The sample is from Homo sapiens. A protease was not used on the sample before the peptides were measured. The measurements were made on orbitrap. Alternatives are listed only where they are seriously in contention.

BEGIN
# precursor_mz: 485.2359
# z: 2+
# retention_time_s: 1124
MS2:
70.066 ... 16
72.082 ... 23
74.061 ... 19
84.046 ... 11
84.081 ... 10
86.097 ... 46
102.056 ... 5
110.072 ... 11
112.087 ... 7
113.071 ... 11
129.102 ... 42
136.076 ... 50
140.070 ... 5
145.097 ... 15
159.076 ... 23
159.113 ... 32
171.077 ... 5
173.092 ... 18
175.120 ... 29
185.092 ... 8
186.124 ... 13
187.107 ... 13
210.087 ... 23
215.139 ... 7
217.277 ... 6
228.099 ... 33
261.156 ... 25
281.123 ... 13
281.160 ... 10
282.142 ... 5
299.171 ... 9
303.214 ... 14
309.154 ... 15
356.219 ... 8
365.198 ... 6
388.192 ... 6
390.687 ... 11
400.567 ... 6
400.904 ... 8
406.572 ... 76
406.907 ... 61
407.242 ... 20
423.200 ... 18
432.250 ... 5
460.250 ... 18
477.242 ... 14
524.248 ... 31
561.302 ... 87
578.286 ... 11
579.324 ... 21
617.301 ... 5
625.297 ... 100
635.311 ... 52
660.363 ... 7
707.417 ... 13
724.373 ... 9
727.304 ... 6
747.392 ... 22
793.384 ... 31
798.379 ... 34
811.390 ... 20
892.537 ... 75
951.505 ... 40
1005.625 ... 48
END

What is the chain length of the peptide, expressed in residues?
The peptide is 9 residues long.

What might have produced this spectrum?
GTSVTTTM[+15.9949]R [99%]

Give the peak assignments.
72.082 is immonium V | 74.061 is immonium T | 112.087 is immonium R-NH3 | 159.076 is b2 | 175.120 is y1 | 228.099 is b3-H2O | 423.200 is y3 | 460.250 is y4-CH4SO | 524.248 is y4 | 561.302 is y5-CH4SO | 625.297 is y5 | 660.363 is y6-CH4SO | 724.373 is y6 | 793.384 is y7-H2O | 811.390 is y7

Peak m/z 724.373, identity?
The ion y6 gives the peak at m/z 724.373; it corresponds to the last 6 residues (VTTTMR), charge 1+.

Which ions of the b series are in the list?
b2.